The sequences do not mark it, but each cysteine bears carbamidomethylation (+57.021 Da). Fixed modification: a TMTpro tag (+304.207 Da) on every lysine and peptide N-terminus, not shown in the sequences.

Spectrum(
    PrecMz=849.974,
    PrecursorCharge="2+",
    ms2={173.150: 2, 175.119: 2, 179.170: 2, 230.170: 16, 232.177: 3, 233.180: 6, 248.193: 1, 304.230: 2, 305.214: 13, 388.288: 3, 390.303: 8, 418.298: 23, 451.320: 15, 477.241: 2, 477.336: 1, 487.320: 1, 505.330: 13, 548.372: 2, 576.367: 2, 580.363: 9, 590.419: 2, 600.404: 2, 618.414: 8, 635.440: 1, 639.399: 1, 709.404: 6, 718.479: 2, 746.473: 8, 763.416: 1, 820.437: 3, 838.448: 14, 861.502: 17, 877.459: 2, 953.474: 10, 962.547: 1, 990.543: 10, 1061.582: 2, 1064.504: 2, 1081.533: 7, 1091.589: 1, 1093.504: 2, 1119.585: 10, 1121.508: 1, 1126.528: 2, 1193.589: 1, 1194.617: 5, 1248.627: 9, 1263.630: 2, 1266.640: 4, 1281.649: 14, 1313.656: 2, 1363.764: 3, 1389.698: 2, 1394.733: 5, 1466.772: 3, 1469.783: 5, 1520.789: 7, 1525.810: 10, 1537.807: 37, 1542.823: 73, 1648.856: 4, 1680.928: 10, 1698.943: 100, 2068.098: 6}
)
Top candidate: LSLQDEEEK, probability 99%
PTMs: only the fixed ones; Chemical formula: C61[13C]14H125N13[15N]4O26; Monoisotopic mass: 1697.9333 Da; Precursor neutral mass: 1697.933 Da; Residues whose order the peaks leave open: none
Assignments:
whole tag 305.214
a1 390.303
b1 418.298
y1 451.320
y5²⁺ 477.241
a2 477.336
b2-H2O 487.320
b2 505.330
y2 580.363
a3 590.419
b3-H2O 600.404
b3 618.414
y3 709.404
a4 718.479
b4 746.473
y4-H2O 820.437
y4 838.448
b5 861.502
y5 953.474
a6 962.547
b6 990.543
y6-NH3 1064.504
y6 1081.533
a7 1091.589
b7 1119.585
y7 1194.617
b8 1248.627
y8-H2O 1263.630
y8 1281.649
p 1698.943

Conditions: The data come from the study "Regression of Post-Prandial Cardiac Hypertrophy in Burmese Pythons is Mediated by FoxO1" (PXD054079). Sample from Python bivittatus. For digestion, trypsin was used. Tandem mass spectra were obtained on Q Exactive HF-X. The software merged each recognised isotope cluster into one peak at charge 1.